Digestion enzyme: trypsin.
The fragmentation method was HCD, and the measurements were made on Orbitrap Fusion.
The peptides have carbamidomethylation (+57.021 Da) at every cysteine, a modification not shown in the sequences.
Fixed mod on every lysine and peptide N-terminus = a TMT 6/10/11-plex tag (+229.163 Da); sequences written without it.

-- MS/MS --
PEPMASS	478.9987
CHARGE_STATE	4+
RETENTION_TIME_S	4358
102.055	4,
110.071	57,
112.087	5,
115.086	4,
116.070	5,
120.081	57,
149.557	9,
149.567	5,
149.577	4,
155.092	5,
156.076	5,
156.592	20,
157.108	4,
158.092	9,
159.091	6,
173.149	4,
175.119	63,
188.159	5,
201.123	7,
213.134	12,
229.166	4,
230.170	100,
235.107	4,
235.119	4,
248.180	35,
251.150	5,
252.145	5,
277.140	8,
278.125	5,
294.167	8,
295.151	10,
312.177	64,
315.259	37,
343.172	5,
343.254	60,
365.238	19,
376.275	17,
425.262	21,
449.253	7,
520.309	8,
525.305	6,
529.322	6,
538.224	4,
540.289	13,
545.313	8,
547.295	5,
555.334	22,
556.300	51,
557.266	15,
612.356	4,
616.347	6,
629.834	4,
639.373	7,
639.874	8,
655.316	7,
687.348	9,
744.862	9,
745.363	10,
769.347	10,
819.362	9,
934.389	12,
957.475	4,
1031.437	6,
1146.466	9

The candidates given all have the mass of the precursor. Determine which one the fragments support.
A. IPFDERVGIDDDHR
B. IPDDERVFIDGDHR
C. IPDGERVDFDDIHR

Choice C, IPDGERVDFDDIHR.

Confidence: 0.99
Fragment ions: 102.06 immonium E | 110.07 immonium H | 112.09 immonium R-NH3 | 120.08 immonium F | 156.59 y2^2 | 157.11 y1-H2O | 158.09 y1-NH3 | 175.12 y1 | 213.13 y3^2 | 230.17 tag ion | 251.15 int. IH | 294.17 y2-H2O | 295.15 y2-NH3 | 312.18 y2 | 315.26 a1 | 343.17 int. GER | 343.25 b1 | 425.26 y3 | 449.25 b6^2 | 540.29 y4 | 547.30 b8-H2O^2 | 555.33 b3 | 556.30 b8^2 | 612.36 b4 | 629.83 b9^2 | 655.32 y5 | 687.35 b10^2 | 744.86 b11^2 | 745.36 b11^2+i